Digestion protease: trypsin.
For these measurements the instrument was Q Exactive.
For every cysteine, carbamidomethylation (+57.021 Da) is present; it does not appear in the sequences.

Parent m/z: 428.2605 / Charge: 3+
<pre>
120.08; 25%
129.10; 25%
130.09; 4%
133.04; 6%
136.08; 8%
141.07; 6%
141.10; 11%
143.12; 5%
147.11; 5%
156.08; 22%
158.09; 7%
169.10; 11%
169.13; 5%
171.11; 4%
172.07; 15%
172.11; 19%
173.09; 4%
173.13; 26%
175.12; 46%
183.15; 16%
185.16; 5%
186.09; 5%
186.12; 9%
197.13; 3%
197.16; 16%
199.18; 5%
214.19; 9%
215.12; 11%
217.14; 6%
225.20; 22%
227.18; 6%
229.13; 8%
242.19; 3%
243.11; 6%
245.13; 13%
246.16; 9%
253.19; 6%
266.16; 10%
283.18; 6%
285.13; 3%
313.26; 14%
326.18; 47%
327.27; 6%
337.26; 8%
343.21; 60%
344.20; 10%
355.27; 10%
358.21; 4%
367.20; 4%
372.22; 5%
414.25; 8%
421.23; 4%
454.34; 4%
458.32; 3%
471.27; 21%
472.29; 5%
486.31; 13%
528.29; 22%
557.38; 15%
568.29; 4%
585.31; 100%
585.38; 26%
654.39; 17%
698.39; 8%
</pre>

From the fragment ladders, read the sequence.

Precursor m/z = 428.2605, charge = 3+, neutral mass = 1281.760 Da.

y-ion ladder, read starting at the C-terminus, from H2O plus a proton (19.018):
y1 175.12: +156.10 = R
y2 246.16: +71.04 = A
y3 343.21: +97.05 = P
y4 414.25: +71.04 = A
y5 471.27: +57.02 = G
y6 528.29: +57.02 = G
y7 585.31: +57.02 = G
y8 698.39: +113.08 = L/I
Gap from the last y ion to MH+: 584.38 = a stretch that the mass alone does not identify

b-ion ladder, read starting at the N-terminus, from a single proton (1.007):
b2 242.19: +241.18 = possibly K + L/I
b3 355.27: +113.08 = L/I
b4 486.31: +131.04 = M
b5 585.38: +99.07 = V

These steps get as far as [241.18]LMVLGGGAPAR, leaving the gaps open. Read L as L or I.

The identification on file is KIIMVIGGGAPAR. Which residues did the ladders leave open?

241.18: KI, 241.179 by calculation
Whole peptide: calculated 1281.759 Da, measured 1281.760.

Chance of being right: 0.99
Fragment matches:
175.12	y1 +R
246.16	y2 +A
343.21	y3 +P
172.11	y3²⁺
414.25	y4 +A
471.27	y5 +G
528.29	y6 +G
585.31	y7 +G
698.39	y8 +I
242.19	b2 +KI
355.27	b3 +I
486.31	b4 +M
585.38	b5 +V
158.09	y1-NH3
229.13	y2-NH3
326.18	y3-NH3
568.29	y7-NH3
337.26	b3-H2O
169.13	b3-H2O²⁺
214.19	a2
327.27	a3
458.32	a4
557.38	a5
141.10	int. AP-CO
143.12	int. IG-CO
169.10	int. AP
171.11	int. IG
172.07	int. GGG
186.09	int. GGA
199.18	int. II-CO
217.14	int. IM-CO
227.18	int. II
243.11	int. GGGA
245.13	int. IM
358.21	int. IIM